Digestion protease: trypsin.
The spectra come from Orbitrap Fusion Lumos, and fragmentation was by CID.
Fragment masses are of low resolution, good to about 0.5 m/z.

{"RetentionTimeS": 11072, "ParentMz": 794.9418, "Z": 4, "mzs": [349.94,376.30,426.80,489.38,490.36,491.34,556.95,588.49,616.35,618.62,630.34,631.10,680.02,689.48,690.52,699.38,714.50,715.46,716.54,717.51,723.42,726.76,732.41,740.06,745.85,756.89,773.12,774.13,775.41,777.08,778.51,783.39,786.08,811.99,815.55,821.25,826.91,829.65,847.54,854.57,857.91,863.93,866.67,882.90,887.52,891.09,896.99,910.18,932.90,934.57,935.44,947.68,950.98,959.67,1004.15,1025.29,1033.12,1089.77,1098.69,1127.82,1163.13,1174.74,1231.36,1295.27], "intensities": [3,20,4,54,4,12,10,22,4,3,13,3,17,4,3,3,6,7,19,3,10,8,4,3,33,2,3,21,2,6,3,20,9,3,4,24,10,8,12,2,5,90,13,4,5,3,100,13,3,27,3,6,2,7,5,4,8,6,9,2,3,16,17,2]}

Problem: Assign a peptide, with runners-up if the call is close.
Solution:
* [+229.1629]-QFPLHEMFVSPQGHGQQGLLQVLK[+229.1629]	99%

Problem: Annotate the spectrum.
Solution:
- 896.99: b22+++
- 863.93: b21+++
- 489.38: y2
- 745.85: b18+++
- 934.57: b23+++ or y23-H2O+++
- 821.25: b20+++
- 588.49: y3
- 376.30: y1
- 783.39: b19+++
- 716.54: y4
- 680.02: b9++
- 1231.36: b20++
- 1174.74: b19++
- 910.18: y15++
- 630.34: b8++
- 866.67: y14++
- 491.34: b6++
- 826.91: b12-H2O++
- 723.42: b10++
- 556.95: b7++
- 1098.69: y18++
- 829.65: y5
- 1033.12: y17++
- 715.46: b4
- 959.67: y16++
- 426.80: b5++
- 490.36: y2 iso1
- 717.51: y4 iso1
- 1163.13: y19++
- 1295.27: b21++
- 1127.82: y8

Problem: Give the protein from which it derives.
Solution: Carabin (TBC1D10C, Q8IV04), residues 142 to 165.

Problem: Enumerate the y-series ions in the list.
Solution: y1, y2, y3, y4, y5, y8, y14, y15, y16, y17, y18 and y19.

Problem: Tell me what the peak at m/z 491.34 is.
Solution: Ion b6++ is the peak at m/z 491.34: the first 6 residues (QFPLHE), charge 2+.

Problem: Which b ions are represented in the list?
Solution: b4, b5, b6, b7, b8, b9, b10, b18, b19, b20, b21 and b22.